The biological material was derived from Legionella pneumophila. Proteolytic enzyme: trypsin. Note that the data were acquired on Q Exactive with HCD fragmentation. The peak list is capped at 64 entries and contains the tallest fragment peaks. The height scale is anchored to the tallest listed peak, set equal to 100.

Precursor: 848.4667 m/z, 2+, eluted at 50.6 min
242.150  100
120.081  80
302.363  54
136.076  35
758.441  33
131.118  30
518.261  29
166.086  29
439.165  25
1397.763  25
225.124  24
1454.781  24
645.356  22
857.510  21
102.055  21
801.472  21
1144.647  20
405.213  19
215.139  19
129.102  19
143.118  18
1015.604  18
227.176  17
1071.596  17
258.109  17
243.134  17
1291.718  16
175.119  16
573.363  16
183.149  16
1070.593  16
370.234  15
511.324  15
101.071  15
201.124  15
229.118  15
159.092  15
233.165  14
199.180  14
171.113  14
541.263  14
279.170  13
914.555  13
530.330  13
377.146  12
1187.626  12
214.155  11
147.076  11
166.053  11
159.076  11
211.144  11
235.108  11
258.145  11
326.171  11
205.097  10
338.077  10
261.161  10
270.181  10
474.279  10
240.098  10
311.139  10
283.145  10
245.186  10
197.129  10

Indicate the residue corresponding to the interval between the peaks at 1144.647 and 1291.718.
Peak-to-peak difference 147.071; matches phenylalanine (F), residue mass 147.068.

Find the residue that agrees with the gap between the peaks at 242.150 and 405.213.
With a residue mass of 163.063, tyrosine (Y) matches the gap of 163.063.

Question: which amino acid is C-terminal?
K, lysine.

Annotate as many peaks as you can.
101.071 is Imm-Q, 102.055 is Imm-E, 120.081 is Imm-F, 129.102 is y1-H2O, 136.076 is Imm-Y, 214.155 is a2, 225.124 is b2-NH3, 242.150 is b2, 258.145 is y2-H2O, 405.213 is b3, 573.363 is y5, 801.472 is y7, 914.555 is y8, 1015.604 is y9, 1144.647 is y10, 1291.718 is y11, 1454.781 is y12

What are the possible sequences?
LQYFETIIDALIEK
Estimated confidence: firm

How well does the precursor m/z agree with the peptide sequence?
From the calculated m/z, 848.4638, an error of +3.4 ppm follows.